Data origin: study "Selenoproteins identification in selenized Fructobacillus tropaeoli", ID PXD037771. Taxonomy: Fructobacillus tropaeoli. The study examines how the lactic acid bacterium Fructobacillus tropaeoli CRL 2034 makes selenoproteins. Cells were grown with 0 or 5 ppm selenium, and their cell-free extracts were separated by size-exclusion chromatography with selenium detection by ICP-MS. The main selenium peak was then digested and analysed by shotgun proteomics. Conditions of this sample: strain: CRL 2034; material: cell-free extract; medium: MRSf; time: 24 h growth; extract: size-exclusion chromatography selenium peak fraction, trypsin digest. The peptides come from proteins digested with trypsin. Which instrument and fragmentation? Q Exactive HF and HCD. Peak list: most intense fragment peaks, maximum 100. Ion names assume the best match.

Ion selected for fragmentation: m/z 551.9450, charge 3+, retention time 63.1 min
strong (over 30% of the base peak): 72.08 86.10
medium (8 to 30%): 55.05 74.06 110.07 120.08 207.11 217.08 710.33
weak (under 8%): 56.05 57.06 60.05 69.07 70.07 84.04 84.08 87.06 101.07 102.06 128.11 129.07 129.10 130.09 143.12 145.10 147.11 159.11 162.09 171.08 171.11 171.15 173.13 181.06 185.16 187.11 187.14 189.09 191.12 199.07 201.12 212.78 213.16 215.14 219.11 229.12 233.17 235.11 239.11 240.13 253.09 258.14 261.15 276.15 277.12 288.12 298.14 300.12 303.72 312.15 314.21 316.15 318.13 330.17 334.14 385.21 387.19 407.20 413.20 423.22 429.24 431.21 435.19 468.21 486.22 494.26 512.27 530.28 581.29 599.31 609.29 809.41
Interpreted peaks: y1 +K (147.11) | y1++ (74.06) | y2 +E (276.15) | y3 +F (423.22) | y4 +A (494.26) | y5 +D (609.29) | y6 +T (710.33) | y7 +V (809.41) | b2 +TD (217.08) | b3 +T (318.13) | b4 +L (431.21) | b5 +V (530.28) | y1-H2O (129.10) | y1-NH3 (130.09) | y2-H2O (258.14) | b2-H2O (199.07) | b3-H2O (300.12) | b4-H2O (413.20) | b5-H2O (512.27) | a2 (189.09) | SV-CO internal (159.11) | VT-CO internal (173.13) | LV-CO internal (185.16) | SV internal (187.11) | TL-CO internal (187.14) | AF-CO internal (191.12) | VT internal (201.12) | LV internal (213.16) | TL internal (215.14) | AF internal (219.11) | VE internal (229.12) | FE internal (277.12) | TDA internal (288.12) | VES-H2O internal (298.14) | DTL-H2O internal (312.15) | TLV internal (314.21) | VES internal (316.15) | DTL internal (330.17) | DAF internal (334.14) | VTDA internal (387.19) | DTLV internal (429.24) | TDAF internal (435.19) | immonium S (60.05) | immonium V (72.08) | immonium E-H2O (84.04) | immonium K-NH3 (84.08) | immonium L/I (86.10) | immonium E (102.06) | immonium F (120.08)
Candidate sequences:
  TDTLVESVVTDAFEK 0.99
Calculated monoisotopic mass: 1652.8145 Da
Mass error: -0.8 ppm
Bonds covered: 11 of 14
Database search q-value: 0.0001
Observed mass: 1652.813 Da
Order not shown by the fragments: T1-D2, E6-V8